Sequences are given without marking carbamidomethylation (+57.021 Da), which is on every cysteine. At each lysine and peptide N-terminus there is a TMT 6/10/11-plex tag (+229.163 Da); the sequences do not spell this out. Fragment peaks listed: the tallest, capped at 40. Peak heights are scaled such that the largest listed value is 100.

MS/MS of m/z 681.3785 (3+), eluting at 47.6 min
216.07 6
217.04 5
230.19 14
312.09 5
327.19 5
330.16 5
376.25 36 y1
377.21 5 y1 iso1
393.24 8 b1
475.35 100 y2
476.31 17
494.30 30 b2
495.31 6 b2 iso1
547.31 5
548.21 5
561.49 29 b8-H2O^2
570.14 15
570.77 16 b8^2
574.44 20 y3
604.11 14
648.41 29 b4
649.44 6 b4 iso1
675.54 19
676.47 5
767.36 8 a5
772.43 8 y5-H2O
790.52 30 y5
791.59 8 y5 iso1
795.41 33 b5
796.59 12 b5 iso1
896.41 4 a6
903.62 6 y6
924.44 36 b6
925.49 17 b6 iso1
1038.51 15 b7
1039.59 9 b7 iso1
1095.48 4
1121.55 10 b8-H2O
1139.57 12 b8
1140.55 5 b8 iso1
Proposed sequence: YTPGFENTLDTVVK (high, 99%)
Calculated monoisotopic mass: 2041.1138 Da | Error: -0.0 ppm | Matched intensity: 80% | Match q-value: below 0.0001

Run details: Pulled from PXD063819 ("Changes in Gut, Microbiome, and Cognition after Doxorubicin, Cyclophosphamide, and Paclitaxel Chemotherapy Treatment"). Sample from Mus musculus. Mice were treated with chemotherapy (doxorubicin, cyclophosphamide and paclitaxel) to relate intestinal inflammation, gut microbiome changes and cognitive changes. Proteins were quantified in one TMT multiplex combining treated and control samples, split into basic-pH super-fractions. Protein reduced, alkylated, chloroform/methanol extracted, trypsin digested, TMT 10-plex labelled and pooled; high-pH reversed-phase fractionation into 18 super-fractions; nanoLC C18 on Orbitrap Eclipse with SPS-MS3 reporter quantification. The digest was prepared with trypsin. Instrument: Orbitrap Eclipse. Low-resolution MS/MS; allow 0.5 m/z on fragment masses.